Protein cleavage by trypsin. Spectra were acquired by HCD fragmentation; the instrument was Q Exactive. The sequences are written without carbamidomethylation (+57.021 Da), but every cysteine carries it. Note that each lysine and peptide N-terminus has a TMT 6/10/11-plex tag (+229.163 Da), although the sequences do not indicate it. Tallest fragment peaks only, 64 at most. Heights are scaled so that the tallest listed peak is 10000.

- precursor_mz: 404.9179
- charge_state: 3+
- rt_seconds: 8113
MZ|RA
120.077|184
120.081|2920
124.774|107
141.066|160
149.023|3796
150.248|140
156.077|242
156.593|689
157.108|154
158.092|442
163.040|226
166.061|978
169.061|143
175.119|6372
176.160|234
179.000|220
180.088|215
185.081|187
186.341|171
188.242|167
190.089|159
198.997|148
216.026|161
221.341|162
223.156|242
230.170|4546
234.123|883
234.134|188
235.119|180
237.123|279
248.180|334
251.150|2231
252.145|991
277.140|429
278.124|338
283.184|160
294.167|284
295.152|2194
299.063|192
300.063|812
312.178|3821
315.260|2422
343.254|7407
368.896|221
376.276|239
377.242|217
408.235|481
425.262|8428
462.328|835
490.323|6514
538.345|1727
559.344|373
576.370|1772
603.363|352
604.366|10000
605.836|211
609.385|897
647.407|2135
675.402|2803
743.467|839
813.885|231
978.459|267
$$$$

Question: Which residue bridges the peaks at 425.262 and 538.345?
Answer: Gap of 113.083 observed, consistent with residue mass 113.084 for leucine or isoleucine (L/I).

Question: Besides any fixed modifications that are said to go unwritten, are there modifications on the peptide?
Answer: No, none to report.

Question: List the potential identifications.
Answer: LFNAIIHR (near certain, 99%)

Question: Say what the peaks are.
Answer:
175.119 → y1
312.178 → y2
156.593 → y2²⁺
425.262 → y3
538.345 → y4
609.385 → y5
343.254 → b1
490.323 → b2
604.366 → b3
675.402 → b4
157.108 → y1-H2O
158.092 → y1-NH3
294.167 → y2-H2O
295.152 → y2-NH3
408.235 → y3-NH3
315.260 → a1
462.328 → a2
576.370 → a3
647.407 → a4
223.156 → int IH-CO
251.150 → int IH
120.081 → Imm-F
230.170 → cleaved tag